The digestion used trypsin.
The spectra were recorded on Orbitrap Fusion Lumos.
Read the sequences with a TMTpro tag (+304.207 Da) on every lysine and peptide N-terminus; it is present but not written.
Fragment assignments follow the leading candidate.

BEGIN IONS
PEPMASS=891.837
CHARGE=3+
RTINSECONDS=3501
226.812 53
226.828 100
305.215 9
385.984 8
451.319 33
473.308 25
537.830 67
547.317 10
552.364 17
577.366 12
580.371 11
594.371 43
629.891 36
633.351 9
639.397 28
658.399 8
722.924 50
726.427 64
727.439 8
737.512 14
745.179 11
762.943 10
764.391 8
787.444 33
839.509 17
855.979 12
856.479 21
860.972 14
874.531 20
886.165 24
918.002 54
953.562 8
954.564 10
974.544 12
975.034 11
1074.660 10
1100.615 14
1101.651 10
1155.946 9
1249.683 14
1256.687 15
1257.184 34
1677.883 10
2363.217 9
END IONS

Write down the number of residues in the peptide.
The peptide has 16 residues.

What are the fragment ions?
537.830 b4++, 726.427 y4+, 918.002 b11++, 722.924 b8++, 594.371 b5++, 629.891 b6++, 451.319 y1+, 787.444 b9++, 639.397 y3+, 473.308 b3++, 886.165 parent-NH3+++, 839.509 y5+, 552.364 y2+, 1100.615 y7+, 860.972 b10++, 737.512 b1+, 974.544 b12++, 1074.660 b4+, 954.564 y6+ 13C, 305.215 intact tag, 953.562 y6+, 658.399 b7++

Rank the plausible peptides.
KAHEIAGEEFNLSSTK (0.99)

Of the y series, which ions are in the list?
y1, y2, y3, y4, y5, y6 and y7.

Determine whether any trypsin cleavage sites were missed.
Missed cleavages: 1; C-terminal to K1.